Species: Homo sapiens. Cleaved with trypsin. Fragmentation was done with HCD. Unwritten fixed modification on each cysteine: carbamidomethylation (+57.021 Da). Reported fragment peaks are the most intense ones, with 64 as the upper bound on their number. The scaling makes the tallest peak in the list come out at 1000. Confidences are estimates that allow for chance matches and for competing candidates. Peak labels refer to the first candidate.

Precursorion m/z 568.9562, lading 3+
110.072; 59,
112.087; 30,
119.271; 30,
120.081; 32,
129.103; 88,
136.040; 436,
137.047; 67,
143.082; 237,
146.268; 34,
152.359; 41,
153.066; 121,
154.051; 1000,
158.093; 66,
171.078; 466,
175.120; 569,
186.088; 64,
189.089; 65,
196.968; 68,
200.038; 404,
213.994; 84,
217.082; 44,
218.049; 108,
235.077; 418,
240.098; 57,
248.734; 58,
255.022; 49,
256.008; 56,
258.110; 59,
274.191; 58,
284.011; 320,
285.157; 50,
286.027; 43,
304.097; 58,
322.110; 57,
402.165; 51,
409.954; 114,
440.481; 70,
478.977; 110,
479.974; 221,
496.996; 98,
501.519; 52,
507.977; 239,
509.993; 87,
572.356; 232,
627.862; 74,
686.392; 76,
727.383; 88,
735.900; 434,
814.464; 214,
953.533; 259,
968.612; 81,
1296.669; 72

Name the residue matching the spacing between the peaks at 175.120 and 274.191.
A residue mass of 99.068, that of valine (V), matches the observed gap of 99.071.

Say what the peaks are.
175.120,y1 +R
274.191,y2 +V
572.356,y5 +GQL
814.464,y7 +QN
627.862,y11 2+
735.900,y13 2+ +SE
235.077,b2 +SM(ox)
322.110,b3 +S
158.093,y1-NH3
953.533,y8-NH3
727.383,y13-NH3 2+
171.078,b2-CH4SO
258.110,b3-CH4SO
304.097,b3-H2O
285.157,internal NAV
402.165,internal SENA
112.087,imm. R-NH3

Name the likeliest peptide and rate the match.
SM(ox)SENAVRQNGQLVR (99%)

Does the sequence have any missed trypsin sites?
Yes: after R8 (1 in all).

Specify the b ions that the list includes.
b2 and b3.

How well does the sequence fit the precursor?
Calculation gives m/z 568.9530, hence an error of +5.5 ppm.

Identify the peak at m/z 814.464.
m/z 814.464 is identified as y7, representing the last 7 residues (QNGQLVR), charge 1+.